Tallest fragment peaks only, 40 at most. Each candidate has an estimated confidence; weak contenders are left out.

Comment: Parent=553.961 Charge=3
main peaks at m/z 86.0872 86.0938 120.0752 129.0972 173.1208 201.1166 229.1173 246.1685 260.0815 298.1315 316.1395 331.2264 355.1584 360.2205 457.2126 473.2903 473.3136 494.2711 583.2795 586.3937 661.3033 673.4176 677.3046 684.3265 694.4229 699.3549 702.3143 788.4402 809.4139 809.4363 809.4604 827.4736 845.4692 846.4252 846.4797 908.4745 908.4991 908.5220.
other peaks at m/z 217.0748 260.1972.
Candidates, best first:
1. VEVETSGIGDSLLNVK (0.90)
Theoretical neutral mass: 1658.8727 Da | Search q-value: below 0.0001 | Measured neutral mass: 1658.861 Da | Residues whose order the peaks leave open: V1-E2, V3-I8, N14-K16
What each peak is: 360.2205: y3+, 473.3136: y4+, 586.3937: y5+, 673.4176: y6+, 788.4402: y7+, 845.4692: y8+, 229.1173: b2+, 827.4736: y8-H2O+, 684.3265: b7-H2O+, 86.0938: immonium L/I

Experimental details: The sample was taken from Homo sapiens. Sample conditions: strain: 201B7 (induced pluripotent stem cell line); material: cells. The protease used was trypsin. Instrument for these spectra: TripleTOF 5600.